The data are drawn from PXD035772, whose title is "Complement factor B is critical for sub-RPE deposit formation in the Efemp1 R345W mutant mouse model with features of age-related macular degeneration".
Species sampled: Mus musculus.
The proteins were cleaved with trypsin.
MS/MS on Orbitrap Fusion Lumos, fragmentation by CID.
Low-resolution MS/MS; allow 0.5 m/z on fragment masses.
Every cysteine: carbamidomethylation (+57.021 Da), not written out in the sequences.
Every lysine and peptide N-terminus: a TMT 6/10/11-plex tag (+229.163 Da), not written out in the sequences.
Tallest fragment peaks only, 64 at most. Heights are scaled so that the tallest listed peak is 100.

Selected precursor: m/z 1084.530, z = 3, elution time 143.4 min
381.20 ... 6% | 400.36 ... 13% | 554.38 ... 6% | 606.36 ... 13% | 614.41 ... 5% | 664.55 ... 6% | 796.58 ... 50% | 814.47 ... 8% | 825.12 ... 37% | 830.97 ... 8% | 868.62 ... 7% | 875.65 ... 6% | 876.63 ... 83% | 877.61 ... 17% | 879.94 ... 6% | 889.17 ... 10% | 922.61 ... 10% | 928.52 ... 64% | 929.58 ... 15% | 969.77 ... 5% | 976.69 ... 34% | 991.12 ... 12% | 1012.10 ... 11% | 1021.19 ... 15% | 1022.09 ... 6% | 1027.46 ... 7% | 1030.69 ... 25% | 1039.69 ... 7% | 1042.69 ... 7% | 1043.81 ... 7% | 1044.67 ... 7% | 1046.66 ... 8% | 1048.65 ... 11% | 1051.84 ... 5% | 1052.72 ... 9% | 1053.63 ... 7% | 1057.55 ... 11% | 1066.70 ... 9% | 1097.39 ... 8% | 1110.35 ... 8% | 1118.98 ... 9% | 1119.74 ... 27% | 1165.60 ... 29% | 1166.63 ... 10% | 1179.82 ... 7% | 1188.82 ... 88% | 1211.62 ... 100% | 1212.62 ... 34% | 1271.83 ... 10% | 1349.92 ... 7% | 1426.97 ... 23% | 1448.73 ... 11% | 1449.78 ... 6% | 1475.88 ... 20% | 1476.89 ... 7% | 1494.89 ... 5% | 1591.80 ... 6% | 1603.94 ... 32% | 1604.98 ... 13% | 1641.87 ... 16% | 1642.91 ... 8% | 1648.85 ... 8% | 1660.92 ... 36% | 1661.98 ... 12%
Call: GLPGPPGAP(ox)GPQGFQGPPGEPGEP(ox)GGSGPMGPR, probability 0.30 or anything else, probability 0.70
Measured neutral mass: 3250.568 Da
Peaks accounted for:
614.41: y(6)
928.52: y(10)
1057.55: y(11) +E
1211.62: y(13) +PG
606.36: y(13)(2+)
1494.89: y(16) +PGE
1591.80: y(17) +P
796.58: y(17)(2+)
1648.85: y(18) +G
825.12: y(18)(2+)
889.17: y(19)(2+) +Q
991.12: y(21)(2+) +GF
1188.82: y(25)(2+)
1349.92: y(29)(2+)
1426.97: y(31)(2+) +PG
400.36: b(2) +GL
554.38: b(4) +PG
876.63: b(8)
1046.66: b(10) +P(ox)G
1271.83: b(12) +PQ
1475.88: b(14) +GF
1603.94: b(15) +Q
1660.92: b(16) +G
830.97: b(16)(2+)
1021.19: b(20)(2+)
1179.82: y(25)-H2O(2+)
1012.10: b(20)-H2O(2+)
877.61: b(8) 13C
929.58: y(10) 13C
1212.62: y(13) 13C
1476.89: b(14) 13C
1604.98: b(15) 13C
1661.98: b(16) 13C